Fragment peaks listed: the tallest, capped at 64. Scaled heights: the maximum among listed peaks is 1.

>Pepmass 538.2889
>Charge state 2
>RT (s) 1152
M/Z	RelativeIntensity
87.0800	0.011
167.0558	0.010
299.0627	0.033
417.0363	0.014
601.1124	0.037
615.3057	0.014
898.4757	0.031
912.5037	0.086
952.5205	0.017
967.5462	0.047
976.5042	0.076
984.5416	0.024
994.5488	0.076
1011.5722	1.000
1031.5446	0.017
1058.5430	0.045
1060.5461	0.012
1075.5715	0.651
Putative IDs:
1. RM(ox)ARTPQTV [60%]
Explained peaks:
615.3057,b5-NH3+
1075.5715,p+

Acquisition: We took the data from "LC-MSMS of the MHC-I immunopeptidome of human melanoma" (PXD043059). Material from Homo sapiens was analysed. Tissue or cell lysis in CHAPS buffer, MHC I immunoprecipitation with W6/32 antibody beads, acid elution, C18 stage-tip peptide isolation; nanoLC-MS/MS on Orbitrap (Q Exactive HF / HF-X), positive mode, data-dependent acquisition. Conditions of this sample: extract: MHC class I immunoprecipitated peptides. Prep note: protease digestion skipped.